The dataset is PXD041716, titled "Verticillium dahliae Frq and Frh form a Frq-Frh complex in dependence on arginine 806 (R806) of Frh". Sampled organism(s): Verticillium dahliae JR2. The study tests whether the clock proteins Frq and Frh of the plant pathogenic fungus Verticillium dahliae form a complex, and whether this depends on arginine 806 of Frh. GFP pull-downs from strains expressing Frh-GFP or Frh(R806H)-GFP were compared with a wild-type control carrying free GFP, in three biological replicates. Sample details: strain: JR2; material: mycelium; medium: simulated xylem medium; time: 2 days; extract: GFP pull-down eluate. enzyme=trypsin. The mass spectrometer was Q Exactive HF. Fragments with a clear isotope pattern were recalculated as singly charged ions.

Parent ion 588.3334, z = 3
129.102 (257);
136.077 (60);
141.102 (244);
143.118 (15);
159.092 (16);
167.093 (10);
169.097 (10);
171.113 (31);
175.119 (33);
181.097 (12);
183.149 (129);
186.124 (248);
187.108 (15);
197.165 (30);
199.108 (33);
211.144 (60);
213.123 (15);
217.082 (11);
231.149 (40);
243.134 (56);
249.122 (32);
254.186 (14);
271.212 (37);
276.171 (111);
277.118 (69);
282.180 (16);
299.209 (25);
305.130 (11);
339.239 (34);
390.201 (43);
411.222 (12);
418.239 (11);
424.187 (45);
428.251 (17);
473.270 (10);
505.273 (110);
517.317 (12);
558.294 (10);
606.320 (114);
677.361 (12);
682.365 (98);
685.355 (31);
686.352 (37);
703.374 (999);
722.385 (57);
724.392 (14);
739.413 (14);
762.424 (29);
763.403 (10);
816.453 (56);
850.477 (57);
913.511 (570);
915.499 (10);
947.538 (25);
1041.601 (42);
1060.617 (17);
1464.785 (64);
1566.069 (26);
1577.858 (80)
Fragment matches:
ion	m/z
y1	175.119
y4	418.239
y5	505.273
y6	606.320
y7	703.374
y8	816.453
y9	913.511
y10	1041.601
y13	1464.785
y14	1577.858
b1	186.124
b2	299.209
b3	428.251
b5	722.385
b6	850.477
b7	947.538
b8	1060.617
y7-H2O	685.355
y7-NH3	686.352
y13-NH3++	724.392
b2-NH3	282.180
b2-H2O++	141.102
b3-NH3	411.222
b4-NH3	558.294
a2	271.212
int SV-H2O	169.097
int PT-CO	171.113
int PT-H2O	181.097
int PL-CO	183.149
int SV	187.108
int PT	199.108
int PL	211.144
int IE	243.134
int EF-CO	249.122
int FK	276.171
int EF	277.118
int KPL	339.239
int IEF	390.201
int EFF	424.187
Possible sequences:
1) (+57.02)-KIEFFKPLPTSSVGR | more likely than not
2) K(+57.02)IEFFKPLPTSSVGR | less likely
The site of the modification is ambiguous.
Organism: Verticillium dahliae